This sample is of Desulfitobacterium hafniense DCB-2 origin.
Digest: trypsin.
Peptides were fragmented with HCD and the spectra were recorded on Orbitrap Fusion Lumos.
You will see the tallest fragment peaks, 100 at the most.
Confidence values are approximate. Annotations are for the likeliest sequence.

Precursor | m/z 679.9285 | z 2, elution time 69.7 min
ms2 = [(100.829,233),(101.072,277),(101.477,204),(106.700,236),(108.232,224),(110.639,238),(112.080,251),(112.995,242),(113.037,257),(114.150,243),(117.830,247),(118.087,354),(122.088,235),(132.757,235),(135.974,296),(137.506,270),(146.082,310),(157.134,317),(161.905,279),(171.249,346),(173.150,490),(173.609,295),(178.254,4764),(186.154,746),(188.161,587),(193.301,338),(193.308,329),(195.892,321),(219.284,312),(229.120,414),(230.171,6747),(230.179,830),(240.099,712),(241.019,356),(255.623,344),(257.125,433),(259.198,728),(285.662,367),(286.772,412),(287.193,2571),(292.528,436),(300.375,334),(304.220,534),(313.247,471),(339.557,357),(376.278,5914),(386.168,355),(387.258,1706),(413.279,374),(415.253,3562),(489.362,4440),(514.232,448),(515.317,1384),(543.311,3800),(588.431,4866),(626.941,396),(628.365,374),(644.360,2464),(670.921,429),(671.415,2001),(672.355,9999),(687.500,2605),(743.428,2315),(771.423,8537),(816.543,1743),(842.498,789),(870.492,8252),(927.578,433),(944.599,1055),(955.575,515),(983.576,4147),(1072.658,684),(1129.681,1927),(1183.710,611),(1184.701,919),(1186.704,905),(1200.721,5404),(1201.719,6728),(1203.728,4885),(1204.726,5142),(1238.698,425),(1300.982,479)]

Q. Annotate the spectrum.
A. 101.072 is immonium Q; 229.120 is int(EV); 230.171 is intact tag; 257.125 is int(QQ); 259.198 is a1; 287.193 is b1; 376.278 is y1; 386.168 is int(QQE); 387.258 is a2; 415.253 is b2; 489.362 is y2; 515.317 is a3; 543.311 is b3; 588.431 is y3; 644.360 is a4; 670.921 is prec-H2O 2+; 671.415 is prec-NH3 2+; 672.355 is b4; 687.500 is y4; 743.428 is a5; 771.423 is b5; 816.543 is y5; 842.498 is a6; 870.492 is b6; 927.578 is y6-NH3; 944.599 is y6; 983.576 is b7; 1072.658 is y7

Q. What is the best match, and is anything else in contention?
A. (tmt)-GQQEVVIK(tmt)
Match probability: 0.99

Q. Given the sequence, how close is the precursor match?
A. The mass error is +6.6 ppm, as the calculated m/z is 679.9240.

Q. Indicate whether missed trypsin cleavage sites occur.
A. There are none.

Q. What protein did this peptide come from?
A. Chemotaxis protein CheA (Dhaf_4155, B8FTS1), residues 680 to 687.